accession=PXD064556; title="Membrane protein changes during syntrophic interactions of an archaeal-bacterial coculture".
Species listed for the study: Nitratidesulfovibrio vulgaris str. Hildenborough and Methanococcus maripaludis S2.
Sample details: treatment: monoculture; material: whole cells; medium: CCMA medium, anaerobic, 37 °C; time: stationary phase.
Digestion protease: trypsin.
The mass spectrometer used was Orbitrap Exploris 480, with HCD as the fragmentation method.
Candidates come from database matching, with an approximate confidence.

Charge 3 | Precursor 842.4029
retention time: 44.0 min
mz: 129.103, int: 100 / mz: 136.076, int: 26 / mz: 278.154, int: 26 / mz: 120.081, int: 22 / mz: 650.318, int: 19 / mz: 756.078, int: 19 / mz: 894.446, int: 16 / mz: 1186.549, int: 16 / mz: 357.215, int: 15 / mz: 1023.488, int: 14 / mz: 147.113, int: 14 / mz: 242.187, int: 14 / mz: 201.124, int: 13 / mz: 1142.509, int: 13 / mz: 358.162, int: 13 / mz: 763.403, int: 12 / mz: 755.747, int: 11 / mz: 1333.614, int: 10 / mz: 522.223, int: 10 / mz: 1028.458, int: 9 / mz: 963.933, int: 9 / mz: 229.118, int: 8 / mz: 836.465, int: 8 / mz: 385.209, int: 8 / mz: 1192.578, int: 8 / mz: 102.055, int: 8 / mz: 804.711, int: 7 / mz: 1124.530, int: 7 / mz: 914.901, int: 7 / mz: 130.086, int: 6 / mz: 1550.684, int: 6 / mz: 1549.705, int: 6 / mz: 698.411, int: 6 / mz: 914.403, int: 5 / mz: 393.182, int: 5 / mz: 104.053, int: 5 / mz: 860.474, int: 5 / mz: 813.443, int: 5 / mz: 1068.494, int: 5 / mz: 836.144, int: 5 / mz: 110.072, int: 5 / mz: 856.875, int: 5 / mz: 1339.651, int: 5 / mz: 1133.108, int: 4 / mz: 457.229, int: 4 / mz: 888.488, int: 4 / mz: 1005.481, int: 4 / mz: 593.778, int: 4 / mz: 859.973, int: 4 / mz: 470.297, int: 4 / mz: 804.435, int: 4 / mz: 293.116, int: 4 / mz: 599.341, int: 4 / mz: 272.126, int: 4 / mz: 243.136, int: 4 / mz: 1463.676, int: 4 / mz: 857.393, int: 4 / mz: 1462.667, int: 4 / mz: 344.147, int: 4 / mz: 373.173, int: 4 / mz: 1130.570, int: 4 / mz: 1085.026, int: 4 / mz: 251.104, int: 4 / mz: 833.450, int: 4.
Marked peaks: 129.103 is y(1)-H2O; 136.076 is Imm-Y; 278.154 is y(2); 120.081 is Imm-F; 650.318 is y(5); 894.446 is y(7); 1186.549 is y(9); 357.215 is b(3); 1023.488 is y(8); 147.113 is y(1); 242.187 is b(2); 201.124 is internal-DI-CO; 1142.509 is y(18)++; 358.162 is internal-DIE; 763.403 is y(6); 1333.614 is y(10); 522.223 is y(4); 1028.458 is y(16)++; 963.933 is y(15)++; 229.118 is internal-DI; 1192.578 is b(10); 102.055 is Imm-E; 804.711 is y(19)+++; 1124.530 is b(18)++; 914.901 is y(14)++ 13C; 130.086 is y(1)-NH3; 1549.705 is y(12); 698.411 is b(6); 914.403 is y(14)++; 393.182 is y(3); 104.053 is Imm-M; 813.443 is b(7); 856.875 is y(13)++; 1339.651 is b(11); 457.229 is internal-DIEV; 1005.481 is y(8)-H2O; 593.778 is y(9)++; 470.297 is b(4); 293.116 is internal-YE; 599.341 is b(5); 243.136 is internal-IE; 1463.676 is y(11) 13C; 1462.667 is y(11); 344.147 is internal-EVD; 373.173 is internal-KED; 251.104 is internal-YS
Putative peptide: LKDIEVDYSEFYEMIKEDMK
P(correct): 0.99
Calculated monoisotopic mass: 2524.1753 Da | From protein: non-specific serine/threonine protein kinase (MMP0604, Q6LZM0) | Protein's organism: Methanococcus maripaludis | Observed mass: 2524.187 Da | Order not shown by the fragments: none